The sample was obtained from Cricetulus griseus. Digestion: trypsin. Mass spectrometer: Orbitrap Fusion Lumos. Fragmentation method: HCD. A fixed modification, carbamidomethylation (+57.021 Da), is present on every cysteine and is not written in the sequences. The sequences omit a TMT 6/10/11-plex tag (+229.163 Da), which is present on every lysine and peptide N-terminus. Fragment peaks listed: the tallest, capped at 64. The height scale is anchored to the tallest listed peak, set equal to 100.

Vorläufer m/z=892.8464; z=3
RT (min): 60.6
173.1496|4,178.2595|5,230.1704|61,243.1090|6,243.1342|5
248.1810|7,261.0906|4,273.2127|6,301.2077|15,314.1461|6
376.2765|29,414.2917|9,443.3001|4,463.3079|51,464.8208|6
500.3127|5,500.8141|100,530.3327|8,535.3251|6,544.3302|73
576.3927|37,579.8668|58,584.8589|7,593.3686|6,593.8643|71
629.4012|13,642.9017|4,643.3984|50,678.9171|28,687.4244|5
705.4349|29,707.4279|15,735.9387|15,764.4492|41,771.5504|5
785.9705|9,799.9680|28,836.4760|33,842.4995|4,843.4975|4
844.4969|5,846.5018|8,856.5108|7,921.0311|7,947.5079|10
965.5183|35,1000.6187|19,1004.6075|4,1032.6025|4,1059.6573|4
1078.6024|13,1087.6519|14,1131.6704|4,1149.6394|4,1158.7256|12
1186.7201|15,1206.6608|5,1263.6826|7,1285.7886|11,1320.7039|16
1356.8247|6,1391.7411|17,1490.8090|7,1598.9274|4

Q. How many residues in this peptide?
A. Peptide length = 20 residues.

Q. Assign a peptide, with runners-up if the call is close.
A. AIKNDSVVAGGGAIEMELSK
Chance of being right: 0.99

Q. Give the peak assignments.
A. 500.81 b(5)++; 544.33 b(6)++; 593.86 b(7)++; 230.17 tag ion; 463.31 y(2)+; 643.40 b(8)++; 764.45 b(12)++; 576.39 y(3)+; 965.52 y(6)+; 836.48 y(5)+; 705.43 y(4)+; 376.28 y(1)+; 799.97 b(13)++; 678.92 b(9)++; 1000.62 b(5)+; 1391.74 y(12)+; 1320.70 y(11)+; 1186.72 b(7)+; 735.94 b(11)++; 301.21 b(1)+; 707.43 b(10)++; 1087.65 b(6)+; 1078.60 y(7)+; 1158.73 a(7)+; 1285.79 b(8)+; 947.51 y(6)-H2O+; 414.29 b(2)+; 921.03 b(15)++; 856.51 b(14)++; 1490.81 y(13)+; 584.86 b(7)-H2O++; 1263.68 y(10)+; 243.11 internal-AGGG; 273.21 a(1)+; 1356.82 b(9)+; 535.33 b(6)-H2O++; 687.42 y(4)-H2O+; 1206.66 y(9)+; 771.55 b(3)+; 243.13 internal-IE; 1149.64 y(8)+; 261.09 internal-EM; 1598.93 b(13)+; 1059.66 a(6)+; 443.30 b(4)++

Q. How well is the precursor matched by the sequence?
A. The computed m/z is 892.8452; the error is therefore +1.4 ppm.